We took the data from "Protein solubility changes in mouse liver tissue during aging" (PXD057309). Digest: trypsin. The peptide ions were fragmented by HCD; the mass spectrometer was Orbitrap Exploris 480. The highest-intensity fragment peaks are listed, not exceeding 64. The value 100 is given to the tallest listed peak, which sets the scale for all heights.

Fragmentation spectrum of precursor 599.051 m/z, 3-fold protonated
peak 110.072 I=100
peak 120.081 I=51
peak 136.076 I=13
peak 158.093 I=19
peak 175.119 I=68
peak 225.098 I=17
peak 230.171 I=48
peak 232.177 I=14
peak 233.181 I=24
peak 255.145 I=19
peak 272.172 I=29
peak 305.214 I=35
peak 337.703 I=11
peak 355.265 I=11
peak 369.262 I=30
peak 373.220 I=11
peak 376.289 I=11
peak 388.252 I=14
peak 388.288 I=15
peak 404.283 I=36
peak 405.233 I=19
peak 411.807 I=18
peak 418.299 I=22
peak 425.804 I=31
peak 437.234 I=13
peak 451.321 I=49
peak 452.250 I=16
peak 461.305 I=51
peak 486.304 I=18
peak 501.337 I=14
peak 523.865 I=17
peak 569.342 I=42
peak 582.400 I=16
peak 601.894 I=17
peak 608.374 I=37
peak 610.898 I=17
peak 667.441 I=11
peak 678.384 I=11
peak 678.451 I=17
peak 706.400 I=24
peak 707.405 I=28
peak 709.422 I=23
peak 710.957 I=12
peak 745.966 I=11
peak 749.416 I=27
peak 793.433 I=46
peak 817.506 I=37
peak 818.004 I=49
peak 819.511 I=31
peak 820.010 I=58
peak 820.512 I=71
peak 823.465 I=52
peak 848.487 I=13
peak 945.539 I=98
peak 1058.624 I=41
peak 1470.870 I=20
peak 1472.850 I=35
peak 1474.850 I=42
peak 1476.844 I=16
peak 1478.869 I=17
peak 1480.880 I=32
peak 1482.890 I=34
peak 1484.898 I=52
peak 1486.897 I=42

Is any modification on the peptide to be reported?
Yes, the peptide is modified: a TMTpro tag on the N-terminus and a TMTpro tag on K1.

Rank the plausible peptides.
(tmtpro)-K(tmtpro)LPVSSLSISR
Posterior probability: 99%

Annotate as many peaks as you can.
175.119: y(1), 749.416: y(7), 848.487: y(8), 945.539: y(9), 1058.624: y(10), 369.262: b(1)^2, 425.804: b(2)^2, 523.865: b(4)^2, 610.898: b(6)^2, 667.441: b(7)^2, 710.957: b(8)^2, 158.093: y(1)-NH3, 601.894: b(6)-H2O^2, 305.214: cleaved tag
Probably mixed in: (tmtpro)-VGFTNISHM(ox)LTPR, 3+, precursor 598.33. Ions: 272.172: y(2), 373.220: y(3), 461.305: b(2), 486.304: y(4), 608.374: b(3), 709.422: b(4), 823.465: b(5)